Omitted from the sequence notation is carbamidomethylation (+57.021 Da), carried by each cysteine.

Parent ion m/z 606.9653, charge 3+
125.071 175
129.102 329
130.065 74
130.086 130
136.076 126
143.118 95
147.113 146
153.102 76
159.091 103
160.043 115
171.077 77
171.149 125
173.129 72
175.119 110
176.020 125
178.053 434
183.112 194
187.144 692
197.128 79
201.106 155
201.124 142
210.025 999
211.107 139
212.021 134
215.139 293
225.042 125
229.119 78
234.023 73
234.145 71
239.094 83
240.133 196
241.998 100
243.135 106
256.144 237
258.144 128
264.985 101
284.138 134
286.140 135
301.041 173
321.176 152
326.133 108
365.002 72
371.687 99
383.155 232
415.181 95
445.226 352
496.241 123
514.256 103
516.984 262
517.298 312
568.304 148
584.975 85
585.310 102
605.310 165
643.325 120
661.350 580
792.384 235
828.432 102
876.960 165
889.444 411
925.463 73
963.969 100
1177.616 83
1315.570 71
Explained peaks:
147.113,y1
234.145,y2
321.176,y3
517.298,y5
661.350,y7
792.384,y8
889.444,y9
445.226,y9++
229.119,b2
514.256,b5
129.102,y1-H2O
130.086,y1-NH3
211.107,b2-H2O
326.133,b3-H2O
383.155,b4-H2O
496.241,b5-H2O
201.124,a2
286.140,internal DGL
Peptide: EVDGLLTSDPMGSPVSSK
ID confidence: very strong
Modified residues: none; Chemical formula: C76H127N19O30S; Intensity explained: 34%; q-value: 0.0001; Residues the ladder does not order: E1-V2, D3-L5, L6-D9, G12-S13, P14-V15

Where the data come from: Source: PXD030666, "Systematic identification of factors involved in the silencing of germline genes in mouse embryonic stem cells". Derived from Mus musculus. Lysis in Tris/NaCl/Triton buffer with sonication; anti-USP7 immunoprecipitation on Protein A/G magnetic beads; SDS elution; trypsin digestion; nanoLC-MS/MS on EASY-nLC 1000 coupled to a Q Exactive Plus. Conditions of this sample: material: embryonic stem cells; genotype: Usp7 knockout; treatment: anti-USP7 immunoprecipitation; extract: USP7 immunoprecipitate. Digestion: trypsin. Instrument of acquisition: Q Exactive Plus.